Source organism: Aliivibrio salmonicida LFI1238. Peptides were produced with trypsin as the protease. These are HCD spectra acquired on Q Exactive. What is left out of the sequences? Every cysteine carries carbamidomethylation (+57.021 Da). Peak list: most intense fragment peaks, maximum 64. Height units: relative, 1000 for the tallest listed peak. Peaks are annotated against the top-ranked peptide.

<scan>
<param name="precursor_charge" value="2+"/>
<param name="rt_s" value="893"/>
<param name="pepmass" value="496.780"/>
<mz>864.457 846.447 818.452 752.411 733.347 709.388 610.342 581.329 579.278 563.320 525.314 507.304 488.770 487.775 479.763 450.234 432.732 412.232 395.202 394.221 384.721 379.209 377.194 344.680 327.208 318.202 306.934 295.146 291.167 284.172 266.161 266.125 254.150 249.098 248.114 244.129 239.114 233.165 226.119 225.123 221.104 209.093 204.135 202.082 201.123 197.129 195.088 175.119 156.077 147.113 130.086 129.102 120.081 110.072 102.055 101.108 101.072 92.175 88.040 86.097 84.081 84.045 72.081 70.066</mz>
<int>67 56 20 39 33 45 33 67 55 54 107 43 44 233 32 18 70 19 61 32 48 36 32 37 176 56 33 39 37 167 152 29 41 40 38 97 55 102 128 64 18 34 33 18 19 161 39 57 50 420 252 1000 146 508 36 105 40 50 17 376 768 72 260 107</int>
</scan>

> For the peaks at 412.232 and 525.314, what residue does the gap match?
Subtraction gives 113.082, which matches the residue mass of leucine or isoleucine (L/I) (113.084).

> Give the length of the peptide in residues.
Residues: 8.

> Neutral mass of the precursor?
From (m/z − 1.00728) × 2 we get 991.545 Da.

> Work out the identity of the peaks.
147.113	y1
284.172	y2
412.232	y3
525.314	y4
327.208	y5++
384.721	y6++
225.123	b2
581.329	b5
291.167	b5++
709.388	b6
846.447	b7
129.102	y1-H2O
130.086	y1-NH3
266.161	y2-H2O
394.221	y3-H2O
395.202	y3-NH3
507.304	y4-H2O
450.234	b4-H2O
563.320	b5-H2O
84.045	a1
197.129	a2
818.452	a7
487.775	prec-H2O++
244.129	int(DK)
266.125	int(QH)
379.209	int(LQH)
84.081	immonium K-NH3
86.097	immonium L/I
88.040	immonium D
101.072	immonium Q
101.108	immonium K
110.072	immonium H

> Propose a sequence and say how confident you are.
(-17.03)-QLDKLQHK, secure

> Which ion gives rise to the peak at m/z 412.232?
Peak m/z 412.232 -> y3: the last 3 residues (QHK), charge 1+.

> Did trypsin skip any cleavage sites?
After K4; 1 in total.

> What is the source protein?
Ribosome-associated inhibitor A (raiA, B6EGD2), residues 86 to 93.

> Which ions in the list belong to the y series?
y1, y2, y3, y4, y5 and y6.